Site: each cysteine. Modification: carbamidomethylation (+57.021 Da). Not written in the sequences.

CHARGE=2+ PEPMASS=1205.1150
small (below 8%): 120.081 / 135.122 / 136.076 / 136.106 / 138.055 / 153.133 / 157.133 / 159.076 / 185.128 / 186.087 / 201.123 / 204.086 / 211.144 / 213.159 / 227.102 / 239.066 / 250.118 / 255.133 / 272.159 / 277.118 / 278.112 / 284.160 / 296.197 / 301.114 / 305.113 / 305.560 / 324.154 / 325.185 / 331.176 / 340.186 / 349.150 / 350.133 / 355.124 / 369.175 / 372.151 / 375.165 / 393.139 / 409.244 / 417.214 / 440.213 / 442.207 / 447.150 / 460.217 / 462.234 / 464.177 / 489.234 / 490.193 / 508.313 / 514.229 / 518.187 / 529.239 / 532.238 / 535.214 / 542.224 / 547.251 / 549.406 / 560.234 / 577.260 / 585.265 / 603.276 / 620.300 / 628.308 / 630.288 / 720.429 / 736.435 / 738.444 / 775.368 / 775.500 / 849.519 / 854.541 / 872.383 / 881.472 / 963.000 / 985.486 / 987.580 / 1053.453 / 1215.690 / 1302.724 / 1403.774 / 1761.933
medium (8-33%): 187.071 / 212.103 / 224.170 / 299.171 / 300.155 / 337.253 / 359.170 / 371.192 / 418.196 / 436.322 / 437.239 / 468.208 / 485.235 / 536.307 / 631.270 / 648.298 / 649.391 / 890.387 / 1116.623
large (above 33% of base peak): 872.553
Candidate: DALANYPNFTSVEDPPEIVLAK[Label:13C(6)] [99%]
Modified residues: a heavy SILAC label on K22
Molecular formula: C103[13C]6H167N25O36
Theoretical neutral mass: 2408.2207 Da
Error: -2.2 ppm
Share of listed intensity explained: 72%
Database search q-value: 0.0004
From protein: Nebulin (Neb, A0A571BF58)
Residues: 5116-5137
Measured neutral mass: 2408.215 Da
Order not fixed by the main ion series: D1-A2, P7-F9, P16-E17
Peak assignments: 872.553 (y8), 300.155 (b3), 648.298 (b6), 337.253 (y3), 212.103 (internal PN), 371.192 (b4), 436.322 (y4), 536.307 (internal PPEIV), 631.270 (b6-NH3), 224.170 (y2), 359.170 (internal PNF), 468.208 (b5-NH3), 649.391 (internal PPEIVL), 187.071 (b2), 1116.623 (y10), 437.239 (internal PPEI), 299.171 (internal LAN), 485.235 (b5), 987.580 (y9), 324.154 (internal PPE), 153.133 (y1), 1302.724 (y12), 1761.933 (y16), 460.217 (internal PNFT), 549.406 (y5), 186.087 (internal AN), 185.128 (internal AL), 135.122 (y1-H2O), 278.112 (internal NY), 1403.774 (y13), 775.500 (y7), 136.076 (immonium Y), 349.150 (internal ANY), 250.118 (internal NY-CO), 1215.690 (y11), 157.133 (internal AL-CO), 881.472 (y16²⁺), 854.541 (y8-H2O), 120.081 (immonium F), 375.165 (internal NYP), 963.000 (y17²⁺), 159.076 (a2), 272.159 (a3), 620.300 (a6), 227.102 (internal PE), 547.251 (internal PNFTS), 462.234 (internal LANY), 630.288 (b6-H2O), 136.106 (y1-NH3), 213.159 (internal IV), 340.186 (internal PEI)

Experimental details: The sample analysed here came from Mus musculus. Experimental condition: treatment: pulsed SILAC heavy lysine diet. The protein sample was treated with trypsin for digestion. Method used for fragmentation: HCD.